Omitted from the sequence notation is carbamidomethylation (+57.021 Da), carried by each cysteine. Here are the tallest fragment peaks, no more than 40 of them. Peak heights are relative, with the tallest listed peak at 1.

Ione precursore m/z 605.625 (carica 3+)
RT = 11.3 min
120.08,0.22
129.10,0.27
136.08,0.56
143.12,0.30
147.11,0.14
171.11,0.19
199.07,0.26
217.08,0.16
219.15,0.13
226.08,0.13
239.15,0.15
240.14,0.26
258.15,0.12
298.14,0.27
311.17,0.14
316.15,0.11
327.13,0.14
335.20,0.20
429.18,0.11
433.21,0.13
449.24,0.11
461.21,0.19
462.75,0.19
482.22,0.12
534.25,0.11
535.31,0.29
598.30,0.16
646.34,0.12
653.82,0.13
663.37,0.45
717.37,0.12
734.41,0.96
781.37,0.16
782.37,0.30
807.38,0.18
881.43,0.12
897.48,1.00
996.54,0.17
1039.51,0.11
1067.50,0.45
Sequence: ENTFQKPYSDEEVTK [good]
Chemical formula: C79H119N19O30 | Monoisotopic mass: 1813.8370 Da | Intensity explained: 26% | Backbone bonds with an ion: 4 of 14 | From protein: NAD-dependent malic enzyme, mitochondrial (MAE1, P36013) | Position in protein: 53-67 | Organism: Saccharomyces cerevisiae
Annotation: [(120.08, "imm(F)"), (129.10, "y1-H2O"), (136.08, "imm(Y)"), (147.11, "y1"), (226.08, "b2-H2O"), (327.13, "b3-H2O"), (534.25, "y9^2+"), (598.30, "y10^2+"), (653.82, "y11-NH3^2+"), (807.38, "y7"), (1067.50, "y9")]

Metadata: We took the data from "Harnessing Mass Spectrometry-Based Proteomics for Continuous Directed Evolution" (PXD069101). The sample was obtained from Saccharomyces cerevisiae. Digestion of the proteins employed trypsin. Tandem mass spectra were obtained by HCD.